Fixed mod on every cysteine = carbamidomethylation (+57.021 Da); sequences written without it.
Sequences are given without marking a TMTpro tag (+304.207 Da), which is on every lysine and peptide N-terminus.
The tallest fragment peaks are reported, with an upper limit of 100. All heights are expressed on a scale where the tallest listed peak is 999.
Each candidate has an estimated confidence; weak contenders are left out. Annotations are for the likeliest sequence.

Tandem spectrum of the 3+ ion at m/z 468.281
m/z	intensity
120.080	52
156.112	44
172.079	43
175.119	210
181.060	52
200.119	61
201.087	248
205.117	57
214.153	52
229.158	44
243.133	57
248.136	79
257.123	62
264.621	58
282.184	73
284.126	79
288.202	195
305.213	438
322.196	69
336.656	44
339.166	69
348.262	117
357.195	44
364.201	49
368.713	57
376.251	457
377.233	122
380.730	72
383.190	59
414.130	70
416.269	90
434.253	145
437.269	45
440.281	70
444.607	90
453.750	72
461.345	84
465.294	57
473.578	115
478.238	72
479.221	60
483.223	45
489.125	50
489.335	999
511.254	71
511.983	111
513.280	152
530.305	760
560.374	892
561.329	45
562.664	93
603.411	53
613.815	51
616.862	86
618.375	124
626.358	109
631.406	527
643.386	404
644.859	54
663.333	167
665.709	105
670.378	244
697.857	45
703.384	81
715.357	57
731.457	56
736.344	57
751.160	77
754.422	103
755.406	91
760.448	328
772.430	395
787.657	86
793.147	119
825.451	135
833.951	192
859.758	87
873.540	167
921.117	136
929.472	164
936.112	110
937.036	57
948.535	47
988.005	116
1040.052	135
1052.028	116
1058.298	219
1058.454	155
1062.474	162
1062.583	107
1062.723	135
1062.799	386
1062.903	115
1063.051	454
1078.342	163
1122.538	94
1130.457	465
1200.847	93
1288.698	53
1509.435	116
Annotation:
m/z 175.119: y1 +R
m/z 288.202: y2 +L
m/z 416.269: y3 +Q
m/z 530.305: y4 +N
m/z 643.386: y5 +L
m/z 322.196: y5^2
m/z 772.430: y6 +E
m/z 376.251: b1 +A
m/z 489.335: b2 +L
m/z 560.374: b3 +A
m/z 631.406: b4 +A
m/z 760.448: b5 +E
m/z 873.540: b6 +L
m/z 200.119: y3-NH3^2
m/z 513.280: y4-NH3
m/z 626.358: y5-NH3
m/z 754.422: y6-H2O
m/z 755.406: y6-NH3
m/z 825.451: y7-H2O
m/z 348.262: a1
m/z 461.345: a2
m/z 603.411: a4
m/z 201.087: int(AE)
m/z 243.133: int(EL)
m/z 305.213: tag ion
Proposed peptide: ALAAELNQLR, probability 0.99
Formula: C55[13C]7H108N16[15N]2O18; Monoisotopic mass: 1401.8265 Da

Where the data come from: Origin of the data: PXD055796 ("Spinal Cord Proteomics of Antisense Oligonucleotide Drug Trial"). The analysed material came from Homo sapiens. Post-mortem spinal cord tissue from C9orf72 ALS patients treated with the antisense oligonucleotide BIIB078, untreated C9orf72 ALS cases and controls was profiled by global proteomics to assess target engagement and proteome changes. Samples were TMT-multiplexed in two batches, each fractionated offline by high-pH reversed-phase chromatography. The sample: run type: fraction series; material: spinal cord tissue; extract: high-pH reversed-phase peptide fraction; fraction: 62. The peptides come from proteins digested with trypsin. Instrument: Orbitrap Astral (fragmentation by HCD).